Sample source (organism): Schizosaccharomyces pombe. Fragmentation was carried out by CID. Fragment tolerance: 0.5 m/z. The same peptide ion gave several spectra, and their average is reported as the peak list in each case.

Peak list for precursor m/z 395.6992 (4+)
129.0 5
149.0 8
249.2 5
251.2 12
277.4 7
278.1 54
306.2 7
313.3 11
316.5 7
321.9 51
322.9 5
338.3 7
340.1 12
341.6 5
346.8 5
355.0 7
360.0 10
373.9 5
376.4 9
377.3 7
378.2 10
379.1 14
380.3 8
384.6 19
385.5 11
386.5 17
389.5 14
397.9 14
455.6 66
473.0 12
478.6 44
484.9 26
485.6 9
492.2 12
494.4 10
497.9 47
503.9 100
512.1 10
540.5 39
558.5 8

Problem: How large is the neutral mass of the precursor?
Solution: Taking the proton mass 1.00728 off the m/z and then multiplying by 4 gives 1578.768 Da.

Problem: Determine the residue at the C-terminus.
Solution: Lysine, written K.

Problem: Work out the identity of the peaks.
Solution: y13^3+ (503.9); y7^2+ (455.6); y9^2+ (540.5); y12^3+ (484.9); y6^2+ (397.9); b5^2+ (251.2); y8^2+ (512.1); y4 (494.4); b2 (129.0)

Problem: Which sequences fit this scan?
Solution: AGEKDGIDYHFVTK
Estimated probability: 99%

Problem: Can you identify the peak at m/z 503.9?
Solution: mz=503.9; ion=y13^3+; description=the last 13 residues (GEKDGIDYHFVTK), charge 3+

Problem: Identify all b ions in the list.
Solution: b2 and b5.

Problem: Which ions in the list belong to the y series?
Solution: y4, y6, y7, y8, y9, y12 and y13.

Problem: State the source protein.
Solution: Guanylate kinase (SPBC1198.05, Q9P6I5), residues 59 to 72.